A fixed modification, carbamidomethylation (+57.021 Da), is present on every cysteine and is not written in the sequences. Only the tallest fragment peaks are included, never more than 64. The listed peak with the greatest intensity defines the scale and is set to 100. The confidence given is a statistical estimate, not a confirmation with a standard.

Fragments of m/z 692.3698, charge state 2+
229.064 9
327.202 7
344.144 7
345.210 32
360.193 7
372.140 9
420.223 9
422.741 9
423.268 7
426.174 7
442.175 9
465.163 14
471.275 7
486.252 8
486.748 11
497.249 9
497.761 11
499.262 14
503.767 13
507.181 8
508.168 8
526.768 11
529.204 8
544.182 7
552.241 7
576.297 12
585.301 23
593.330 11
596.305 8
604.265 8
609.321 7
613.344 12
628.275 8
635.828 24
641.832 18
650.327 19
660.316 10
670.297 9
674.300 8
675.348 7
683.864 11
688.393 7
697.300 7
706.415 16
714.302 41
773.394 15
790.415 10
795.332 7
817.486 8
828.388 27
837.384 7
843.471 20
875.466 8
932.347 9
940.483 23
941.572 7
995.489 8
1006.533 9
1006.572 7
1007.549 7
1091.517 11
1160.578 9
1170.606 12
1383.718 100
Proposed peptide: ITYYHLTFPTK
Reliability: firm
Mods: none; Theoretical neutral mass: 1382.7234 Da; Error: +1.2 ppm; Share of listed intensity explained: 28%; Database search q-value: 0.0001
Fragment matches: 327.202 y3-H2O+ | 345.210 y3+ | 360.193 b3-H2O+ | 499.262 internal HLTF | 503.767 y8++ | 576.297 y5-NH3+ | 585.301 y9++ | 593.330 y5+ | 635.828 y10++ | 660.316 b5-H2O+ | 683.864 precursor-NH3++ | 688.393 y6-H2O+ | 706.415 y6+ | 773.394 b6-H2O+ | 843.471 y7+ | 1006.533 y8+

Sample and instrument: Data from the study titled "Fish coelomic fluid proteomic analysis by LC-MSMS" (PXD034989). The protease here was trypsin. Which instrument? timsTOF Pro.